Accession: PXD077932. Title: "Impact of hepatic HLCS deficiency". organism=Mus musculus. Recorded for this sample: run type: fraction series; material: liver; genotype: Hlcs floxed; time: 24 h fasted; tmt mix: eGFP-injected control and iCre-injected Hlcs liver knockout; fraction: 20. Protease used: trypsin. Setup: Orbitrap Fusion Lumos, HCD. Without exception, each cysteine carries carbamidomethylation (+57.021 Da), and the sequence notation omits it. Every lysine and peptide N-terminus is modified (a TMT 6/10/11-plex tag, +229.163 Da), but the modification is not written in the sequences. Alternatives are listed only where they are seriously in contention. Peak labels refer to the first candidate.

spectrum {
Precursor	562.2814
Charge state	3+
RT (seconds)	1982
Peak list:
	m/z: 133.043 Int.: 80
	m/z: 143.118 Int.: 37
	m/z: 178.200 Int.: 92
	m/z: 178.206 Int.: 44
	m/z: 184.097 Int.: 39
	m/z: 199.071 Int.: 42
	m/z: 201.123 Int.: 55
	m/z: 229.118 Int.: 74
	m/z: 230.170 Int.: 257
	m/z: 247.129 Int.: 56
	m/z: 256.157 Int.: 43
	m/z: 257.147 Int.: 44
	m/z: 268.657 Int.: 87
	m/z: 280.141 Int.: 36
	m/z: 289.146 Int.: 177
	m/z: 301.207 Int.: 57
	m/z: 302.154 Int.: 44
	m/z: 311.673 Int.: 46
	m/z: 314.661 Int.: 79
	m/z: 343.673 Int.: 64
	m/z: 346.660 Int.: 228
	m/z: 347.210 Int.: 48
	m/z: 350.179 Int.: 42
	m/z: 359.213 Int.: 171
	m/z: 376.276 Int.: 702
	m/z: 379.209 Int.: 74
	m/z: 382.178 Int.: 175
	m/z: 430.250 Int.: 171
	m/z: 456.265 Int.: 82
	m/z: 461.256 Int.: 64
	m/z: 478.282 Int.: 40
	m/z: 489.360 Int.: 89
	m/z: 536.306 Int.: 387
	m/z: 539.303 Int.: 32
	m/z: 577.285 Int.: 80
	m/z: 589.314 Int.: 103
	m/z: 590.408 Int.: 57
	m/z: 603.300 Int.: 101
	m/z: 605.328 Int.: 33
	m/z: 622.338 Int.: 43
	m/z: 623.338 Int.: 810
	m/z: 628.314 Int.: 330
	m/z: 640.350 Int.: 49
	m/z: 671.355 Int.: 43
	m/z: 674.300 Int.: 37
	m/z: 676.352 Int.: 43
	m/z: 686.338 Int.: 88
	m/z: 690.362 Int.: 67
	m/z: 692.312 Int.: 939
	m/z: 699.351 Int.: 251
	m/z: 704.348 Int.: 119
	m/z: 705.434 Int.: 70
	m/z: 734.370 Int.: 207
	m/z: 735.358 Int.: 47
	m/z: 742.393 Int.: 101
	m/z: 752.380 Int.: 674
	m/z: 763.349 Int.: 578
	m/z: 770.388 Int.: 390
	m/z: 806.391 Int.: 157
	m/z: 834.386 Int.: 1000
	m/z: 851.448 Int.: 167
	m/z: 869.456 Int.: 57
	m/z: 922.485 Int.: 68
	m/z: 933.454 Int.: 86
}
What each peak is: 376.276 is y1 +K; 536.306 is y2 +C; 268.657 is y2++; 623.338 is y3 +S; 752.380 is y4 +E; 851.448 is y5 +V; 922.485 is y6 +A; 301.207 is b1 +A; 430.250 is b2 +E; 577.285 is b3 +M[Oxidation]; 692.312 is b4 +D; 763.349 is b5 +A; 834.386 is b6 +A; 933.454 is b7 +V; 605.328 is y3-H2O; 734.370 is y4-H2O; 735.358 is y4-NH3; 628.314 is b4-CH4SO; 674.300 is b4-H2O; 699.351 is b5-CH4SO; 770.388 is b6-CH4SO; 869.456 is b7-CH4SO; 806.391 is a6; 201.123 is VE-CO internal; 229.118 is VE internal; 133.043 is imm C(cam); 230.170 is tag ion
Call: AEM[Oxidation]DAAVESCK [99%]
PTMs: oxidation on M3; Molecular formula: C63[13C]8H119N15[15N]2O25S2; Calculated monoisotopic mass: 1683.8214 Da